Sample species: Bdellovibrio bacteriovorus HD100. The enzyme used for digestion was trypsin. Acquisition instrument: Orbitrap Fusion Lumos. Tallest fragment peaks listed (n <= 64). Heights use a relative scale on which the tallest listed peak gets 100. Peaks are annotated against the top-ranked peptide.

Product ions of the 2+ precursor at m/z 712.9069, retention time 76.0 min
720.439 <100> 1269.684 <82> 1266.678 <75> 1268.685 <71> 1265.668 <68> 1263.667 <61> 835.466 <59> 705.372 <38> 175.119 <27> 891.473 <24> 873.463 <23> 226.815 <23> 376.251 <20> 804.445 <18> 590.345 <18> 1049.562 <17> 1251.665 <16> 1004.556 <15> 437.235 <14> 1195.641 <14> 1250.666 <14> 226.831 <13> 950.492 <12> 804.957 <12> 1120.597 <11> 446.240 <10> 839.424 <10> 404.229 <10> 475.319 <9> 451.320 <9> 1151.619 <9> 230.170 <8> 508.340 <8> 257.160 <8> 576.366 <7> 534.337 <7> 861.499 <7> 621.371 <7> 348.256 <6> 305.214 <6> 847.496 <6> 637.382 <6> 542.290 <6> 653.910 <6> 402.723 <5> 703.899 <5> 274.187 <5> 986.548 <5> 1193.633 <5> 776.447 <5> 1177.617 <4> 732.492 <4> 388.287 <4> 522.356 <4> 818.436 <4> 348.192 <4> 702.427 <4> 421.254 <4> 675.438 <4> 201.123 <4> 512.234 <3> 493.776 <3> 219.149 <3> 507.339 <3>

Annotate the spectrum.
  720.44 y6
  835.47 y7
  705.37 b4
  175.12 y1
  891.47 b6
  873.46 b6-H2O
  376.25 b1
  804.45 b5
  590.35 b3
  1049.56 y9
  1004.56 b7
  950.49 y8
  404.23 y3-NH3
  475.32 b2
  1151.62 b8
  257.16 y2-NH3
  534.34 y4
  621.37 y5
  348.26 a1
  305.21 tag ion
  703.90 parent-H2O 2+
  274.19 y2
  986.55 b7-H2O
  776.45 a5
  818.44 y7-NH3
  348.19 internal SLF
  702.43 y6-H2O
  421.25 y3
  201.12 internal SL

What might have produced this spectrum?
[TMTpro]-AVDDVSLFVR [99%]

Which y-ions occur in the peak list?
y1, y2, y3, y4, y5, y6, y7, y8 and y9.